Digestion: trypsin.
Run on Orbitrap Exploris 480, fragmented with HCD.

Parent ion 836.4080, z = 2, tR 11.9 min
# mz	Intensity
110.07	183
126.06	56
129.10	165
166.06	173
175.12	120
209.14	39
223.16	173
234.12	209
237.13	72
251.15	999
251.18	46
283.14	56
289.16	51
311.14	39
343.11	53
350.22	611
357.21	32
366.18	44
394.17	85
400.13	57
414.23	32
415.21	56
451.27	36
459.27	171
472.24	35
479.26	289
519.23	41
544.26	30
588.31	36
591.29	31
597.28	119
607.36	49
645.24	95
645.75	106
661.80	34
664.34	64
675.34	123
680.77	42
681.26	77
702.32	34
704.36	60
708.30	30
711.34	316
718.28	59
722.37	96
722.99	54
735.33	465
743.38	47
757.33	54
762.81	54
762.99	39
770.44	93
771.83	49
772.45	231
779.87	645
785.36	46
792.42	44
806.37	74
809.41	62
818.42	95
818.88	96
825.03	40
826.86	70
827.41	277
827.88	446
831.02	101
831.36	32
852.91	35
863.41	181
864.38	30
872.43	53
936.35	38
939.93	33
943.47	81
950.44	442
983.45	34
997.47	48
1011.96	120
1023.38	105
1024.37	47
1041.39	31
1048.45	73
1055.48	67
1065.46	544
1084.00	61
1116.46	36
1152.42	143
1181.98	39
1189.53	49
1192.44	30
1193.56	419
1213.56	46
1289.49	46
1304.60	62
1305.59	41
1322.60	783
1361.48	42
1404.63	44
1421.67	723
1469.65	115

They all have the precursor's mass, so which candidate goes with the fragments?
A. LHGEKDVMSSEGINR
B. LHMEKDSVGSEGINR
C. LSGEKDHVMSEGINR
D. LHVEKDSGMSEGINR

D. How many b and y ions does each candidate match? 11 for A, 11 for B, 9 for C and 23 for D.

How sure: confident
Peak identities:
immonium H	110.07
y1	175.12
internal HV-28	209.14
a2	223.16
internal HV	237.13
b2	251.15
y2	289.16
b3	350.22
internal VEK	357.21
a4	451.27
y4	459.27
b4	479.26
y5	588.31
y11(2+)	597.28
b5	607.36
y12(2+)	661.80
y6	675.34
b6-18	704.36
y13(2+)	711.34
b6	722.37
y14(2+)	779.87
b7	809.41
parent-18(2+)	827.41
y8	863.41
y9	950.44
b9	997.47
y10-17	1048.45
y10	1065.46
y11	1193.56
b11	1213.56
y12-18	1304.60
y12-17	1305.59
y12	1322.60
y13-17	1404.63
y13	1421.67